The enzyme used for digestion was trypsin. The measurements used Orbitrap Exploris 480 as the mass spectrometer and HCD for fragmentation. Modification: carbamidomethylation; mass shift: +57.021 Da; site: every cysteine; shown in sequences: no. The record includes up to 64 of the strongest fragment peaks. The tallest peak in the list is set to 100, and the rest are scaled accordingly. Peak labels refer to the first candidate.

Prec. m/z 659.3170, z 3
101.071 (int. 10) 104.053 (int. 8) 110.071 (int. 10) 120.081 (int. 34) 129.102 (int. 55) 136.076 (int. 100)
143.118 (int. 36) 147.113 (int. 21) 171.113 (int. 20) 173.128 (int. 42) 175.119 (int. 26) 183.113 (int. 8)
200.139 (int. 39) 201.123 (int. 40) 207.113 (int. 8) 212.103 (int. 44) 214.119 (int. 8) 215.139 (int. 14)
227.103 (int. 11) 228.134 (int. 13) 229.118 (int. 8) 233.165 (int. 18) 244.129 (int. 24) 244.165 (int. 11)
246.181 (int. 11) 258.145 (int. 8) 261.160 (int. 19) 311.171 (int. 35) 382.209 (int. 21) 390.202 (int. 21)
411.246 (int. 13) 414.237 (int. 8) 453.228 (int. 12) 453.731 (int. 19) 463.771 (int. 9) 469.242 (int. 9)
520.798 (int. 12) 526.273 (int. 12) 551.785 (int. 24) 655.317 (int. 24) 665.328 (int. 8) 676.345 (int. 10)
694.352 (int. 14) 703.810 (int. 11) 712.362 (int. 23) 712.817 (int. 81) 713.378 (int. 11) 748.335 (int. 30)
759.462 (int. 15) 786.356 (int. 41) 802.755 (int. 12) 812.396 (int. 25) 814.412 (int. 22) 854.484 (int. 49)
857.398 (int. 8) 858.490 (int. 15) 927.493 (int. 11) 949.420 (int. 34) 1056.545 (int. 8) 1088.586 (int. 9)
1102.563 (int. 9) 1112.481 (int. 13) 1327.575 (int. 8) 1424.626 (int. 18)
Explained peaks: 175.119 -> y1 +R; 411.246 -> y3 +VH; 526.273 -> y4 +D; 655.317 -> y5 +E; 786.356 -> y6 +M; 949.420 -> y7 +Y; 1112.481 -> y8 +Y; 1327.575 -> y11 +GGT; 1424.626 -> y12 +P; 712.817 -> y12^2; 748.335 -> y13^2 +A; 171.113 -> b2 +VA; 382.209 -> b4 +PN; 703.810 -> y12-18^2; 143.118 -> a2; 212.103 -> PGG internal; 311.171 -> PNV internal; 104.053 -> imm M; 110.071 -> imm H; 136.076 -> imm Y
Sequence: VAPNVAPGGTYYMEDVHR
ID confidence: 99%
Mods: none; Elemental formula: C87H130N24O27S; Monoisotopic mass: 1974.9258 Da; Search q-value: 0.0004; Observed mass: 1974.929 Da; Order taken from the database: V1-A2, P3-N4, G8-T10, V16-H17